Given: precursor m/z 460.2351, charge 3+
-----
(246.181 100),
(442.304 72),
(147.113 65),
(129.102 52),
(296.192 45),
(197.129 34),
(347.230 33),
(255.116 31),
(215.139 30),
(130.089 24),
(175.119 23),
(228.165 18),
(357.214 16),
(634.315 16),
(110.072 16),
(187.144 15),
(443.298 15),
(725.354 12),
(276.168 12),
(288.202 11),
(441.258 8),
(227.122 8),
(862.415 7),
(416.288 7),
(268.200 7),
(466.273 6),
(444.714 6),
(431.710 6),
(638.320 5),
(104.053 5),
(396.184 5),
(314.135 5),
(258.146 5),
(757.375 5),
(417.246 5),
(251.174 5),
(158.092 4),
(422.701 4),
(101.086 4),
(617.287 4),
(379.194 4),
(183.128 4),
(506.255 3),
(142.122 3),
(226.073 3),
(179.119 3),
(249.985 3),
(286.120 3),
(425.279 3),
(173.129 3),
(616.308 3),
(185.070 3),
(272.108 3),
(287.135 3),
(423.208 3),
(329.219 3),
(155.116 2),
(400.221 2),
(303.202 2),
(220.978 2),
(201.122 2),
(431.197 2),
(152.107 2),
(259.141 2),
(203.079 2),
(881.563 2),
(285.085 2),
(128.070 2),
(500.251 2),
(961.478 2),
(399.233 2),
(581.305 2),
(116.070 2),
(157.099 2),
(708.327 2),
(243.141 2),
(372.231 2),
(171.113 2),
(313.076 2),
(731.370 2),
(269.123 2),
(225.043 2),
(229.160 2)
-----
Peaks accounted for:
175.119	y1 +R
466.273	y3 +YK
581.305	y4 +D
638.320	y5 +G
725.354	y6 +S
862.415	y7 +H
431.710	y7^2+
961.478	y8 +V
259.141	b5^2+
158.092	y1-NH3
708.327	y6-NH3
422.701	y7-H2O^2+
617.287	y11-NH3^2+
500.251	b5-NH3
104.053	immonium M
110.072	immonium H
Best match: KASMVHSGDYKR
Chance of being right: 90%
Elemental formula: C58H95N19O18S; Share of listed intensity explained: 12%; Bond coverage: 7 of 11; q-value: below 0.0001; From protein: Large ribosomal subunit protein bL35 (rpmI, P66278); Organism: Streptococcus pneumoniae

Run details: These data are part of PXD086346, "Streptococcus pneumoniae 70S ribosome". Source species: Streptococcus pneumoniae TIGR4. Enzyme: trypsin. Spectrometer: Q Exactive HF.